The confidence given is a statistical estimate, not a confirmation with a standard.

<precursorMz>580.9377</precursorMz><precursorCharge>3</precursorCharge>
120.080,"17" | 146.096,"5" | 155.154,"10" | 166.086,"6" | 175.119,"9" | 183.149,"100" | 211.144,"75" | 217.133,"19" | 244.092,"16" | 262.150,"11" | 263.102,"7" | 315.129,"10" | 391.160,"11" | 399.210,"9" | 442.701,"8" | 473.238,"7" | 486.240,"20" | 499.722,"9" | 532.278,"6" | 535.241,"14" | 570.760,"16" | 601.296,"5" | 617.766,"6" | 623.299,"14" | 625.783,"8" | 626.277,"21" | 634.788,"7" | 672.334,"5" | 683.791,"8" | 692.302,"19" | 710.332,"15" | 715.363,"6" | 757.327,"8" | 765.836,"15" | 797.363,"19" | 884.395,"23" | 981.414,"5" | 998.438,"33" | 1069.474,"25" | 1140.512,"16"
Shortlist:
1. (+26.02)-LAFDQAANSSSHSHSR 85%
Modifications: an acetaldehyde adduct on the N-terminus
Calculated mass: 1739.7976 Da
Matched intensity: 91%
Backbone bonds with an ion: 14 of 15
Taxon: Marchantia polymorpha
Residues the ladder does not order: L1-A2
Assignments: Imm-F 120.080, y1+ 175.119, a2+ 183.149, b2+ 211.144, internal-DQ 244.092, y2+ 262.150, internal-FD 263.102, internal-DQA 315.129, internal-FDQ 391.160, y3+ 399.210, y8++ 442.701, b4+ 473.238, y4+ 486.240, y9++ 499.722, y10++ 535.241, y11++ 570.760, b5+ 601.296, y5+ 623.299, y12-H2O++ 625.783, y12-NH3++ 626.277, y12++ 634.788, b6+ 672.334, y13-NH3++ 683.791, y13++ 692.302, y6+ 710.332, y14-NH3++ 757.327, y14++ 765.836, y7+ 797.363, y8+ 884.395, y9-NH3+ 981.414, y9+ 998.438, y10+ 1069.474, y11+ 1140.512

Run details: Source organism: Marchantia polymorpha. Proteins were cut into peptides with trypsin. MS instrument: Orbitrap Exploris 480 | fragmentation: HCD.